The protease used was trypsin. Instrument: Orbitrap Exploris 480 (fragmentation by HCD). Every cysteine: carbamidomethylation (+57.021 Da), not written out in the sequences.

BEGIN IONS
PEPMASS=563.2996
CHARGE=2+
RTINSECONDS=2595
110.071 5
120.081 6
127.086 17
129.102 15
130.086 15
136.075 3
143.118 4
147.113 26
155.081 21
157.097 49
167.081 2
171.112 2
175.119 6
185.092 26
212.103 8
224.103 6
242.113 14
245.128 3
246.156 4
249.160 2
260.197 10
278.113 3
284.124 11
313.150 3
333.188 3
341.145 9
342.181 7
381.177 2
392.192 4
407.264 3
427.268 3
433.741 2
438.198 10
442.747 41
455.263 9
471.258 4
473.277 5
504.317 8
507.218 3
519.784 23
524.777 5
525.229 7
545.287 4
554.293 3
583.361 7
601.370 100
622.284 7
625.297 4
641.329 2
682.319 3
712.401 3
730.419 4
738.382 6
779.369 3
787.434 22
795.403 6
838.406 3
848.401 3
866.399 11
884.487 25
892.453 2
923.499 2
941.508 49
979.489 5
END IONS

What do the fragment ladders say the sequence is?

With m/z 563.2996 and charge 2+, the precursor has a neutral mass of 1124.585 Da.

Here is the y series, read from the C-terminus and starting from water plus a proton (19.018):
y1 147.113: +128.095 = K
y2 260.197: +113.084 = L/I
y3 407.264: +147.067 = F
y4 504.317: +97.053 = P
y5 601.370: +97.053 = P
y6 730.419: +129.049 = E
y7 787.434: +57.015 = G
y8 884.487: +97.053 = P
y9 941.508: +57.021 = G
Interval from the last y ion to the full peptide (MH+): 184.08 = a gap (could be P + S, in either order)

b ions, from the N-terminus, starting at a proton (1.007):
b2 185.092: +184.085 = a gap (could be P + S, in either order)
b3 242.113: +57.021 = G
b(n) 525.229: +283.116 = a gap (could be P + W, in either order)
b(n) 622.284: +97.055 = P
b(n) 866.399: +244.115 = a gap (could be F + P, or L/I + M, in either order)
b(n) 979.489: +113.090 = L/I
From the final b ion to the whole peptide (MH+ minus water): 128.09 = K

Sequence with mass gaps: (184.085 Da)GPGEPPFLK. L = Leu or Ile.

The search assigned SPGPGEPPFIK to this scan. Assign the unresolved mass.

184.085 = SP (calculated 184.085)
Peptide mass: 1124.587 Da (calculated).

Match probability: 99%
Assigned peaks: immonium F 120.081, int PG-CO 127.086, y(1)-H2O 129.102, y(1)-NH3 130.086, y(1) 147.113, int PG 155.081, a(2) 157.097, b(2)-H2O 167.081, b(2) 185.092, int GPG 212.103, b(3)-H2O 224.103, b(3) 242.113, int PF 245.128, y(2) 260.197, int PGE 284.124, int GPGE 341.145, int PPF 342.181, int PGEP 381.177, y(3) 407.264, y(8)-H2O^2+ 433.741, int PGPGE 438.198, y(8)^2+ 442.747, int PPFI 455.263, y(9)^2+ 471.258, y(4) 504.317, b(6)-H2O 507.218, y(10)^2+ 519.784, b(6) 525.229, precursor-H2O^2+ 554.293, y(5) 601.370, b(7) 622.284, int PGEPPF 625.297, y(6)-H2O 712.401, y(6) 730.419, y(7) 787.434, a(9) 838.406, b(9) 866.399, y(8) 884.487, y(9)-H2O 923.499, y(9) 941.508, b(10) 979.489